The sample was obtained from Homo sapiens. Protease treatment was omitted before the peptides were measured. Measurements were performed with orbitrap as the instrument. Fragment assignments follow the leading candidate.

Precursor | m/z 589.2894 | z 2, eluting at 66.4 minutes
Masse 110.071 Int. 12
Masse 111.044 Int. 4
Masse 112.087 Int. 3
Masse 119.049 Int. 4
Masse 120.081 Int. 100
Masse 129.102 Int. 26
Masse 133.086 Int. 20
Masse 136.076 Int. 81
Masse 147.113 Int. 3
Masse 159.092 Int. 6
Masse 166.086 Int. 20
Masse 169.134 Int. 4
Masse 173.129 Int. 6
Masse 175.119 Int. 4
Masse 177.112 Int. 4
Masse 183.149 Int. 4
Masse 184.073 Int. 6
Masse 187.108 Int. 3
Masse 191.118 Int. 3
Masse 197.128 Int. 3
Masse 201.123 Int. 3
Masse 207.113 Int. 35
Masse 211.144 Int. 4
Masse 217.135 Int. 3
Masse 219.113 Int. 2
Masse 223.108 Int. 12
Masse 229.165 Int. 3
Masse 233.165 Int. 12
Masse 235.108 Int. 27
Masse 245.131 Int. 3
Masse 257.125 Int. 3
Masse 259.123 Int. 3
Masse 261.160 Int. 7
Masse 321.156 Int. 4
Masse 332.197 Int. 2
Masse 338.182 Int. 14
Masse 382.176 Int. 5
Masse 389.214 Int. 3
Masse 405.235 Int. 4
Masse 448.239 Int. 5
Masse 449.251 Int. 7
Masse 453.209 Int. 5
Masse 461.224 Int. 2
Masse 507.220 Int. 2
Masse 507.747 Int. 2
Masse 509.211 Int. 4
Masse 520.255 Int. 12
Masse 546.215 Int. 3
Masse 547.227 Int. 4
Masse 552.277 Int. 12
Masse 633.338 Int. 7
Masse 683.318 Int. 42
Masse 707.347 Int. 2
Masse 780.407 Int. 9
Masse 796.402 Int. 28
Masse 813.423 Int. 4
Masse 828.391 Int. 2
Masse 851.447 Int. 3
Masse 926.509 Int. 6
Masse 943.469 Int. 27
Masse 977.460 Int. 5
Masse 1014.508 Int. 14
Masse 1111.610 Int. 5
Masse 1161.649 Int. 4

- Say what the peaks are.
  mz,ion
338.182,y2
453.209,y3
552.277,y4
683.318,y5
796.402,y6
943.469,y7
1014.508,y8
235.108,b2
382.176,b3
321.156,y2-NH3
207.113,a2
191.118,AF-CO internal
217.135,LM-CO internal
219.113,AF internal
233.165,FL-CO internal
245.131,LM internal
261.160,FL internal
332.197,AFL internal
112.087,immonium R-NH3
120.081,immonium F
136.076,immonium Y

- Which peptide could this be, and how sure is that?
  YAFLMVDRY - 99%